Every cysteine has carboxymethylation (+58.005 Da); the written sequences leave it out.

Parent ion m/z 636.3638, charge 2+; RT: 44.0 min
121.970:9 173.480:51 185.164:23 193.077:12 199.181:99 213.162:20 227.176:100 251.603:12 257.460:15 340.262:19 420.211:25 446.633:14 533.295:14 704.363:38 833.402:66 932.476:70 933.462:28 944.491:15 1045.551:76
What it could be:
  IIIVEGNIGTDK (prob. 0.99)
Chemical formula: C56H98N14O19
Precursor mass error: -0.2 ppm
Explained intensity: 78%
Cleavages seen: 6 of 11
Species: Mytilus edulis
Precursor neutral mass: 1270.713 Da
Order not fixed by the main ion series: G6-N7, G9-K12
Peak annotations:
| m/z | ion |
|---|---|
| 227.18 | b2 |
| 199.18 | a2 |
| 1045.55 | y10 |
| 932.48 | y9 |
| 833.40 | y8 |
| 704.36 | y7 |
| 420.21 | y4 |
| 185.16 | internal IV-CO |
| 213.16 | internal IV |
| 340.26 | b3 |
| 533.30 | y5 |

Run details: Sample from Mytilus edulis. Cleavage enzyme: trypsin. These spectra were measured on Orbitrap Fusion.